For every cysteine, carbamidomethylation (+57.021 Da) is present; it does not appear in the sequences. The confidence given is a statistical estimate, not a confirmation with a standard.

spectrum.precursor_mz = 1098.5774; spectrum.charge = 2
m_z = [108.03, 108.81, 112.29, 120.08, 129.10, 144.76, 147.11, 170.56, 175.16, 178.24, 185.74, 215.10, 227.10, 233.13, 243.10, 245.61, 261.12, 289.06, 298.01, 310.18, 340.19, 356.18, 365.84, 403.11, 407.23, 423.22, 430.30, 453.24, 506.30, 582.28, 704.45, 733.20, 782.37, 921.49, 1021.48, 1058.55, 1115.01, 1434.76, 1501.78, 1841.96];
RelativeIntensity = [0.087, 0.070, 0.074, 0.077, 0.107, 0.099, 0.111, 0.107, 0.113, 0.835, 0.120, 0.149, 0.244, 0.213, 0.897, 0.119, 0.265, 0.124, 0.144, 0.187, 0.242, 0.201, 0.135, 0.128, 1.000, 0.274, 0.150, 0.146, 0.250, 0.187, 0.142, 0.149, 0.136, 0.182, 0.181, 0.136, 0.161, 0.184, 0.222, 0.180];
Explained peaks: [(147.11, "y1"), (310.18, "y2"), (407.23, "y3"), (506.30, "y4"), (1058.55, "y8"), (1501.78, "y12"), (243.10, "b2"), (356.18, "b3"), (453.24, "b4"), (582.28, "b5"), (129.10, "y1-H2O"), (215.10, "a2"), (227.10, "internal PE"), (233.13, "internal PY-CO"), (261.12, "internal PY"), (340.19, "internal LPE"), (120.08, "immonium F")]
Rank 1: [Delta:H(2)C(2)]-TDLPEITVDKEFLYVPYK
Match confidence: strong, 85%
Other candidates: other (very weak, 15%)
Monoisotopic mass: 2195.1402 Da
Precursor error: +0.0 ppm
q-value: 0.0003

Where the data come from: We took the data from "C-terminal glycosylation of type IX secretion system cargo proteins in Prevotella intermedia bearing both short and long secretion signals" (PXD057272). The biological source of the sample is Prevotella intermedia ATCC 25611 = DSM 20706. Anaerobic culture 24 h; membrane, vesicle and culture fluid fractions; partial TFMS deglycosylation; SDS-PAGE into 12 gel segments, in-gel trypsin digestion; nanoLC-MS/MS on Orbitrap Fusion Lumos with FAIMS (-25/-45 V), HCD and targeted CID. The enzyme used for digestion was trypsin. MS2 spectra: HCD, acquired on Orbitrap Fusion Lumos.